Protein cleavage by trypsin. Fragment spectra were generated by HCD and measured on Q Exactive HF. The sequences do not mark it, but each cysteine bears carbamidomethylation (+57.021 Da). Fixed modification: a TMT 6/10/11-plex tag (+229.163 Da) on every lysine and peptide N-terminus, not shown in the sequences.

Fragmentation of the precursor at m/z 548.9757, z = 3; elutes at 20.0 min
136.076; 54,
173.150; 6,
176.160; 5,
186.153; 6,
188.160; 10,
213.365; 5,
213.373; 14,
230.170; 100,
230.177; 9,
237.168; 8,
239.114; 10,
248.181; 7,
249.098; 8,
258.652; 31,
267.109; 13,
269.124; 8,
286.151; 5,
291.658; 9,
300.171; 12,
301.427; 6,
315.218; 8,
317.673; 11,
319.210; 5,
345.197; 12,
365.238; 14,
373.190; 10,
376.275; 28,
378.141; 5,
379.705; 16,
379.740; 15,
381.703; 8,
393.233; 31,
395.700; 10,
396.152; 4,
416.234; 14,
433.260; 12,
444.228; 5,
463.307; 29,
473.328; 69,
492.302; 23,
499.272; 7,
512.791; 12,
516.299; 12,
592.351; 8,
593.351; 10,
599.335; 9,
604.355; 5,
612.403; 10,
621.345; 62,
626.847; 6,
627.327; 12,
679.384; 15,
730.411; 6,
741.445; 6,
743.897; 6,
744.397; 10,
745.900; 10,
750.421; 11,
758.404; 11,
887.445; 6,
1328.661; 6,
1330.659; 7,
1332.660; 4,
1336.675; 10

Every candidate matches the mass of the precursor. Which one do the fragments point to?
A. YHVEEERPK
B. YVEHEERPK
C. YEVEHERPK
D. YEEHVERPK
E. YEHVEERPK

(B)
How many b and y ions match? 11 for A, 14 for B, 11 for C, 9 for D and 11 for E.

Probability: 99%
Identified fragments: 136.076 [immonium Y], 230.170 [intact tag], 237.168 [y_2²⁺], 239.114 [int. EH-CO], 249.098 [int. EH-H2O], 267.109 [int. EH], 286.151 [int. ER], 315.218 [y_3²⁺], 365.238 [a_1], 376.275 [y_1], 378.141 [int. EHE-H2O], 379.705 [b_4²⁺], 379.740 [y_4²⁺], 393.233 [b_1], 396.152 [int. EHE], 444.228 [b_5²⁺], 473.328 [y_2], 492.302 [b_2], 512.791 [y_6²⁺], 593.351 [a_3], 612.403 [y_3-NH3], 621.345 [b_3], 626.847 [y_8²⁺], 730.411 [a_4], 741.445 [y_4-NH3], 758.404 [b_4], 887.445 [b_5]